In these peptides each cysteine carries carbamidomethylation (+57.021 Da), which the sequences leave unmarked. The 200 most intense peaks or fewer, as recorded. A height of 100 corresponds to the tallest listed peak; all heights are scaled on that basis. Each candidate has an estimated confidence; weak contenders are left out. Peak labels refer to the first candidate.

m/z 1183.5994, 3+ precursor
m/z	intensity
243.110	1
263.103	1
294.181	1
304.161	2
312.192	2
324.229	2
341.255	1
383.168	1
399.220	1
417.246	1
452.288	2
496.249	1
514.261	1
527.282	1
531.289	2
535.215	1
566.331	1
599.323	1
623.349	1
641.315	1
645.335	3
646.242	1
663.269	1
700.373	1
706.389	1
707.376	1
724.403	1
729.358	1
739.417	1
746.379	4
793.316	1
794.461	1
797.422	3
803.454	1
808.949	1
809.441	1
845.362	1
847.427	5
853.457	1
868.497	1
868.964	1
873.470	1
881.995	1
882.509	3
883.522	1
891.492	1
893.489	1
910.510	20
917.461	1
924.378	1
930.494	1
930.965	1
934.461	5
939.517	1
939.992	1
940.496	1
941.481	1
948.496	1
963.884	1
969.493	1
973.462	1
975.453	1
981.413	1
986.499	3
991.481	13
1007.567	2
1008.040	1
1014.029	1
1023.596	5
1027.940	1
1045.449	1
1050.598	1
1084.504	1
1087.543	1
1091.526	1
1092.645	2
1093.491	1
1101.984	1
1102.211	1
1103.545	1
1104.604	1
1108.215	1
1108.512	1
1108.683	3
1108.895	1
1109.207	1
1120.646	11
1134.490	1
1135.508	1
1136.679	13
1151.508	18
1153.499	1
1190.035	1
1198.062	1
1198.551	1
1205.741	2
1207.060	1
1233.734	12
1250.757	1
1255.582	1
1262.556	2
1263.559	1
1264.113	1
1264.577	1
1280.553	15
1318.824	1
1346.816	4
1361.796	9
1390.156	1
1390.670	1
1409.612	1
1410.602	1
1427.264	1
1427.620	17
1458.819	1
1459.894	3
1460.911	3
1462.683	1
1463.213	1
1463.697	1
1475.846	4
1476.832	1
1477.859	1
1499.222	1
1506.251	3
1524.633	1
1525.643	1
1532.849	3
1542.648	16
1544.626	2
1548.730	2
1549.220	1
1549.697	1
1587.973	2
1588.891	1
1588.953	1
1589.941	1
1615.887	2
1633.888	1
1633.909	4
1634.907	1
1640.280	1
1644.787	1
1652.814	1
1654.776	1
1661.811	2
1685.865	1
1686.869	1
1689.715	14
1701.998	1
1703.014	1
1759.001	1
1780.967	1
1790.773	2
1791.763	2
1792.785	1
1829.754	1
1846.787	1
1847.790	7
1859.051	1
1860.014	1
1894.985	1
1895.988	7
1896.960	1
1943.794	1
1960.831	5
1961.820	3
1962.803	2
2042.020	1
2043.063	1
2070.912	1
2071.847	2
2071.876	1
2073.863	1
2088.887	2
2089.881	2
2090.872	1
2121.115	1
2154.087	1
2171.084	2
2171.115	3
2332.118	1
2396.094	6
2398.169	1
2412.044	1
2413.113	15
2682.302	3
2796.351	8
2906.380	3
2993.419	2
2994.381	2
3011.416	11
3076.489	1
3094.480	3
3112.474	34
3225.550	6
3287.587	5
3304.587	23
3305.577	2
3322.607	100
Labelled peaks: 243.110 is internal QN | 263.103 is internal FD | 294.181 is internal PIT-H2O | 304.161 is y2 | 312.192 is internal PIT | 324.229 is b3 | 417.246 is y3 | 452.288 is internal PLLQ | 496.249 is y9^2 | 514.261 is y4-NH3 | 527.282 is internal PITSQ | 531.289 is y4 | 566.331 is internal PLLQN | 623.349 is internal PLLQNG | 645.335 is y5 | 729.358 is y6-NH3 | 746.379 is y6 | 845.362 is y14^2 | 847.427 is y7 | 934.461 is y8 | 973.462 is y9-H2O | 981.413 is y17^2 | 991.481 is y9 | 1023.596 is b9 | 1045.449 is y18^2 | 1101.984 is y19^2 | 1108.215 is y29^3 | 1108.683 is a10 | 1134.490 is y10-NH3 | 1136.679 is b10 | 1151.508 is y10 | 1198.062 is y21-H2O^2 | 1205.741 is a11 | 1207.060 is y21^2 | 1233.734 is b11 | 1280.553 is y11 | 1318.824 is a12 | 1346.816 is b12 | 1390.156 is y24-NH3^2 | 1409.612 is y12-H2O | 1410.602 is y12-NH3 | 1427.620 is y12 | 1459.894 is b13 | 1524.633 is y13-H2O | 1525.643 is y13-H2O+i | 1542.648 is y13 | 1587.973 is b14 | 1652.814 is y29-H2O^2 | 1661.811 is y29^2 | 1689.715 is y14 | 1701.998 is b15 | 1703.014 is b15+i | 1790.773 is y15 | 1791.763 is y15+i | 1847.790 is y16 | 2071.876 is y18-H2O | 2396.094 is y21-NH3 | 2413.113 is y21 | 2682.302 is y23 | 2796.351 is y24 | 2906.380 is y25-H2O | 2993.419 is y26-H2O | 2994.381 is y26-NH3 | 3011.416 is y26 | 3094.480 is y27-H2O | 3112.474 is y27 | 3225.550 is y28 | 3304.587 is y29-H2O | 3305.577 is y29-H2O+i | 3322.607 is y29
Rank 1: LIPITSQNRIPLLQNGTFDFECGSTTNNLER
Estimated confidence: 50%
Competing matches: LLPITSQNRIPLLQNGTFDFECGSTTNNLER - 50%

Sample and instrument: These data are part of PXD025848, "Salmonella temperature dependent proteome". Material from Salmonella enterica subsp. enterica serovar Typhimurium str. 14028S was analysed. The sample: strain: 14028s (NCTC 12023); genotype: wild type; material: whole cell lysate; treatment: growth temperature 20 °C; medium: LB medium. Protein digestion was performed with trypsin. Source instrument: Q Exactive.